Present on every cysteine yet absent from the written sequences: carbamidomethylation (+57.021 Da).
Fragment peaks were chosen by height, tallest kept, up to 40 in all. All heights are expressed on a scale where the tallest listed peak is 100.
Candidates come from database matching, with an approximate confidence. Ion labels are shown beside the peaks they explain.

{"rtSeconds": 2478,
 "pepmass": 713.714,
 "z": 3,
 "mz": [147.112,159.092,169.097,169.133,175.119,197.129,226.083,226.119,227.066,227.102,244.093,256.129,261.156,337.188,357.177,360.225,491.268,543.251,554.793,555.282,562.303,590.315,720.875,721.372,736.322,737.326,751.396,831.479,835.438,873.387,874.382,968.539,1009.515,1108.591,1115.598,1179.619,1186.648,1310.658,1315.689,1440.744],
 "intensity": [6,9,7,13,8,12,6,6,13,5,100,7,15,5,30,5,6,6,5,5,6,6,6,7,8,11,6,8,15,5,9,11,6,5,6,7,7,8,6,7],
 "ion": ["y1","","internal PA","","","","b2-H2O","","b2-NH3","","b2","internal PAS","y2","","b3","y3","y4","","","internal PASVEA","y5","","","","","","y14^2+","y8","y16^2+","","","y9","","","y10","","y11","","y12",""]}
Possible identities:
- DQILPASVEAFHGLVAMVNK - 0.99
PTMs: none | Elemental formula: C96H155N25O28S | Calculated monoisotopic mass: 2138.1194 Da | Share of listed intensity explained: 63% | Bond coverage: 14 of 19 | Protein: Peptidase M14 domain-containing protein (M513_09565, A0A085LX44) | Protein's organism: Trichuris suis | Order taken from the database: D1-Q2, P5-A6, S7-V8, G13-V15

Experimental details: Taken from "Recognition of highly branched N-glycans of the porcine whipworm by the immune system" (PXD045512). Sample organism: Trichuris suis. The proteins had been digested by trypsin. Instrument = Q Exactive.